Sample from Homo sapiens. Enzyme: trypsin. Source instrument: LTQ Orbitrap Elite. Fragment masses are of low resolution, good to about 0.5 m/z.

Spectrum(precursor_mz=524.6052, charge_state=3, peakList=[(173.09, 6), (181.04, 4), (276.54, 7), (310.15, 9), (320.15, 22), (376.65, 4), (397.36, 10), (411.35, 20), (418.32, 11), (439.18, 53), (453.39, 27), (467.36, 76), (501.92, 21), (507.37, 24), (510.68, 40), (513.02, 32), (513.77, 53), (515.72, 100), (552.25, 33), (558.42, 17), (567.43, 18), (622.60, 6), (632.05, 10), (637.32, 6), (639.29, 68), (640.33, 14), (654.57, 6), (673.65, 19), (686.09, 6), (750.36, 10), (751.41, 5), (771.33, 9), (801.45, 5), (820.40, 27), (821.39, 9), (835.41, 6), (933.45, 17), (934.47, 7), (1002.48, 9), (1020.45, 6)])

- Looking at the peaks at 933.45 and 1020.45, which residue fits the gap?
  The interval measures 87.00 and matches serine (S), residue mass 87.03.

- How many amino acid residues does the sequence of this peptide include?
  Number of residues: 13.

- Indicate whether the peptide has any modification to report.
  Yes - a heavy SILAC label on R13.

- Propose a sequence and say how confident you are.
  - LIHPDEDISLEER[Label:13C(6)] 0.99

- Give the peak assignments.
  y1 181.04
y4^2+ 276.54
y2 310.15
y5^2+ 320.15
y6^2+ 376.65
y3 439.18
b8^2+ 467.36
b9-H2O^2+ 501.92
b9^2+ 510.68
y4 552.25
b10-H2O^2+ 558.42
b10^2+ 567.43
b11^2+ 632.05
y5 639.29
y5 M+1 640.33
y11^2+ 673.65
b7 820.40
b7 M+1 821.39
b8 933.45
b8 M+1 934.47
b9-H2O 1002.48
b9 1020.45

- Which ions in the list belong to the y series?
  y1, y2, y3, y4, y5, y6 and y11.

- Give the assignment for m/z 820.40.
  Peak m/z 820.40 -> b7: the first 7 residues (LIHPDED), charge 1+.